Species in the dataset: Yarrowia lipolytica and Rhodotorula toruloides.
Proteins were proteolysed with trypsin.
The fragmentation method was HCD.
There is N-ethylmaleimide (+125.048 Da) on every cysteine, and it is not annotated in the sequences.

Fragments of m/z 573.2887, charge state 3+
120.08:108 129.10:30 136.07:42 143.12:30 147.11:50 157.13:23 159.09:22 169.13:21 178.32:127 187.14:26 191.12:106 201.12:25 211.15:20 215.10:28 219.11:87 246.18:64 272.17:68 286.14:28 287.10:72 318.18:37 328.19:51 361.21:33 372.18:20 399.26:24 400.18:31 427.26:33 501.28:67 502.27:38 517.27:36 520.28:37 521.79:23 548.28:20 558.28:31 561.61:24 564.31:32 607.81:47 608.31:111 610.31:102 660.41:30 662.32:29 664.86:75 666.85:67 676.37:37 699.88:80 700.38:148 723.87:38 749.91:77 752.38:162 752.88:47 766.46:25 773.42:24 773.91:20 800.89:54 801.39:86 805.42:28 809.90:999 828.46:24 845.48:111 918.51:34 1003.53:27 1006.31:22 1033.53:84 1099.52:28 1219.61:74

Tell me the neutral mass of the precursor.
The value is 1716.844 Da, the product of (m/z − 1.00728) and 3.

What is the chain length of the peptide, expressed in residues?
Its length is 14 residues.

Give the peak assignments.
y1+ +K 147.11; y4+ +PFE 520.28; y5+ +R 676.37; y6+ +E 805.42; y7+ +L 918.51; y8+ +D 1033.53; y8++ 517.27; y9+ +W 1219.61; y9++ 610.31; y10++ +L 666.85; y11++ +N 723.87; y12++ +G 752.38; y13++ +D 809.90; b2+ +VD 215.10; y1-H2O+ 129.10; y13-H2O++ 800.89; y13-NH3++ 801.39; int DGN 287.10; int DGNL 400.18; immonium F 120.08; immonium W 159.09

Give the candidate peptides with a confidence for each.
VDGNLWDLERPFEK, very strong, 99%

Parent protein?
Threonine--tRNA ligase, cytoplasmic (AAT19DRAFT_15848, A0A2T0A512, Rhodotorula toruloides), residues 168 to 181; it is shared, with other genes numbering 2.